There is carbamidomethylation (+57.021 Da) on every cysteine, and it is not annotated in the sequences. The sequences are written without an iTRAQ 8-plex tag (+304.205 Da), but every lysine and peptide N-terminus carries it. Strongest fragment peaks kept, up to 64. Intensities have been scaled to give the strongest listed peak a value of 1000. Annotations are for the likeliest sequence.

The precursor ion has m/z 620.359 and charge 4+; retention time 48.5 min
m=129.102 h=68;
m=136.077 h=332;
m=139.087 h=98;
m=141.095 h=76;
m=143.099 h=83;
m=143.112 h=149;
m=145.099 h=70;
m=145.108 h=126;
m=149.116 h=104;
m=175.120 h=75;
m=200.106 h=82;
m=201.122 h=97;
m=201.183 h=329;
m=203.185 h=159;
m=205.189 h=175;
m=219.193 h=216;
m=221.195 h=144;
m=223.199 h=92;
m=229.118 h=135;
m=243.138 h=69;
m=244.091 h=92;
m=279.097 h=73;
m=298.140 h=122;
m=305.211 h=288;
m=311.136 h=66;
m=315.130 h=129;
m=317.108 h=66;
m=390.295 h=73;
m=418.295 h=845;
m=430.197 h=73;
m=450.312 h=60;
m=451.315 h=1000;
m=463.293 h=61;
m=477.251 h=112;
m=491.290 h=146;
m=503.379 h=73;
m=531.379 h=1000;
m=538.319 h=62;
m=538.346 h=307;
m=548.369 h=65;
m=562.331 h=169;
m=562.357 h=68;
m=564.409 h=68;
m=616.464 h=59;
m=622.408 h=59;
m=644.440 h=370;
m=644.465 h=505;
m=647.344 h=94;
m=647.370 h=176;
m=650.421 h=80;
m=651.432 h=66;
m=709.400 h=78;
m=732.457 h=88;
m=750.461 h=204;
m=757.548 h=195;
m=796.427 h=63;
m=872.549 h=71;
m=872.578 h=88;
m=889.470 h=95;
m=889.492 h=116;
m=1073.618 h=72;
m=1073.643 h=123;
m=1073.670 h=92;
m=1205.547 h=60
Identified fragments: y1 451.315, y2 564.409, y4 750.461, b1 418.295, b2 531.379, b3 644.465, b4 757.548, b5 872.578, b7 1073.643, y4-H2O 732.457, a1 390.295, a2 503.379, a3 616.464, int. ID-CO 201.122, int. ID 229.118, int. QD 244.091, int. AQD 315.130, int. DSN 317.108, whole tag 305.211
Top hit: LLIIDSNLEAQDVEGLK - secure
Chemical formula: C96[13C]14H188N26[15N]2O35; Bond coverage: 9 of 16; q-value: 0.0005; Observed mass: 2477.407 Da; Residues the ladder does not order: S6-N7, L8-V13, E14-G15

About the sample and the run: Organism of origin: Felis catus. The sample: time: 7 days post-infection. Digest: trypsin. The instrument in this experiment was TripleTOF 5600.